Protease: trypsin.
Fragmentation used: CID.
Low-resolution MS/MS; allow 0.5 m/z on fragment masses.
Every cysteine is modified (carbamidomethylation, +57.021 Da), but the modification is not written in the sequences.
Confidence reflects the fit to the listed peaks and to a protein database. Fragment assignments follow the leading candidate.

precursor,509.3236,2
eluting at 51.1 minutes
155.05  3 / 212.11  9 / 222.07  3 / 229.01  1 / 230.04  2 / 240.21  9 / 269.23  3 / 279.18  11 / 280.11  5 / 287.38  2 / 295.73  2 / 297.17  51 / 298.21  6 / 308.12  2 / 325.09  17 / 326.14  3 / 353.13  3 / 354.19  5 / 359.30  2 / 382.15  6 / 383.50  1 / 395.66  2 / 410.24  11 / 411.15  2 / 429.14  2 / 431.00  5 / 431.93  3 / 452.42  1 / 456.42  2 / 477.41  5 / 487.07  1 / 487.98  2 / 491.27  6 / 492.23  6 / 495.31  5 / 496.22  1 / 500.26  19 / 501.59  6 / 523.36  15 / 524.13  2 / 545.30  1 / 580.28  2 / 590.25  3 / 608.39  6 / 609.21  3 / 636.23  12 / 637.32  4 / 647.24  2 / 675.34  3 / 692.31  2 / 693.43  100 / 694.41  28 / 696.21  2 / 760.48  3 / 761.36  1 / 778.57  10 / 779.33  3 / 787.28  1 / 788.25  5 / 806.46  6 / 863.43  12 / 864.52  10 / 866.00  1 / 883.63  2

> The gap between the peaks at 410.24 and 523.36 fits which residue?
It works out to 113.12, which fits leucine or isoleucine (L/I) (residue mass 113.08).

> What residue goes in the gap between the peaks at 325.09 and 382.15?
The gap equals 57.06 and corresponds to glycine (G), which has a residue mass of 57.02.

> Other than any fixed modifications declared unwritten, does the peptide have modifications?
Yes, the following: a heavy SILAC label on K11.

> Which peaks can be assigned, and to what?
240.21,y2
353.13,y3
410.24,y4
523.36,y5
636.23,y6
693.43,y7
806.46,y8
863.43,y9
155.05,b2
212.11,b3
325.09,b4
382.15,b5
495.31,b6
608.39,b7
778.57,b9
222.07,y2-H2O
675.34,y7-H2O
590.25,b7-H2O
760.48,b9-H2O
297.17,a4
354.19,a5
500.26,parent-H2O 2+
411.15,y4 isotope
496.22,b6 isotope
609.21,b7 isotope
637.32,y6 isotope
694.41,y7 isotope
761.36,b9-H2O isotope

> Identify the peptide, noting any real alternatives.
GPGIGLLGISK(+6)
Assignment confidence: 99%

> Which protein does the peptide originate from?
Acyl-coenzyme A thioesterase 1 (Acot1, O55137), residues 223 to 233 (other genes whose proteins hold it: 1).